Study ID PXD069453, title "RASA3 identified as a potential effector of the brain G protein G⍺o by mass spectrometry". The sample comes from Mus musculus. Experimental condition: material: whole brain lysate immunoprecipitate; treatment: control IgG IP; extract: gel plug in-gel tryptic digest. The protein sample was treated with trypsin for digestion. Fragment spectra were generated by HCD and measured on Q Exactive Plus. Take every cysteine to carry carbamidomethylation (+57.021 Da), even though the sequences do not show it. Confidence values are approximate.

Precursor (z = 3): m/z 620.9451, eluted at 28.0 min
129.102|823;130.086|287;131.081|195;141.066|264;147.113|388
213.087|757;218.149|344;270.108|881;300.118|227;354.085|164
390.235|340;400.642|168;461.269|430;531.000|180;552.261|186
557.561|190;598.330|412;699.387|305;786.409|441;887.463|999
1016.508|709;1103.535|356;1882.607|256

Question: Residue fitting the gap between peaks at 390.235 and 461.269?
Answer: The gap amounts to 71.034; the matching residue is alanine (A) at residue mass 71.037.

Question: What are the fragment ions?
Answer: y1 +K = 147.113; y2 +A = 218.149; y4 +TA = 390.235; y5 +A = 461.269; y6 +H = 598.330; y7 +T = 699.387; y8 +S = 786.409; y9 +T = 887.463; y10 +E = 1016.508; y11 +S = 1103.535; y11(2+) = 552.261; y1-H2O = 129.102; y1-NH3 = 130.086; b2-H2O = 141.066; a2 = 131.081; int(PD) = 213.087; int(GPD) = 270.108; int(PDS) = 300.118

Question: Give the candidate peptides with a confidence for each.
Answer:
1) ASGPDSENSETSTHATAAK	near certain, 99%